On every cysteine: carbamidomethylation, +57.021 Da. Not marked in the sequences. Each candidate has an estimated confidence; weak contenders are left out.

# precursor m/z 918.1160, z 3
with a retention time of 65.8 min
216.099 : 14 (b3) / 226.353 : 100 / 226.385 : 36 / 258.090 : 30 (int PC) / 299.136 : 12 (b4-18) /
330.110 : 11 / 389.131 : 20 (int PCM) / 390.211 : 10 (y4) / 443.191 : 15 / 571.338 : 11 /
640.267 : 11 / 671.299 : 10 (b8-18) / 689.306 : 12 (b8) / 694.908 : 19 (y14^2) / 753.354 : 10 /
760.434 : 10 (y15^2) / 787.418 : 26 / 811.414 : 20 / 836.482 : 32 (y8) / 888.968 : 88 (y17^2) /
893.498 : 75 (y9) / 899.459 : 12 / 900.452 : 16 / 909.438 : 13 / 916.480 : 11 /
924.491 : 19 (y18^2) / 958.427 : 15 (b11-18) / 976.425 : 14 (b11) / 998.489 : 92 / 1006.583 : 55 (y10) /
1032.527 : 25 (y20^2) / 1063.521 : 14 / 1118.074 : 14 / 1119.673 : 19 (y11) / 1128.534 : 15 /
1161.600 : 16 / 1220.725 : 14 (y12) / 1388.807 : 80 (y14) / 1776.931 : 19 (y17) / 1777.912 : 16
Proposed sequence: GASTDSGIDTAPCMPATILGPVHLAGSR (90%)
Chemical formula: C115H190N34O40S2 | Cleavages seen: 12 of 27 | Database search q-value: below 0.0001 | Source protein: Signal-induced proliferation-associated 1-like protein 2 (SIPA1L2, Q9P2F8) | Measured neutral mass: 2751.326 Da

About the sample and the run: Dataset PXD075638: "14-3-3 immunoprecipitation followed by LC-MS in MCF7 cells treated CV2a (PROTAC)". Sampled organism(s): Homo sapiens. The sample: strain: MCF7; material: cells; extract: pan-14-3-3 immunoprecipitation. The peptides come from proteins digested with trypsin. Instrument: Orbitrap Exploris 480; fragmentation: HCD.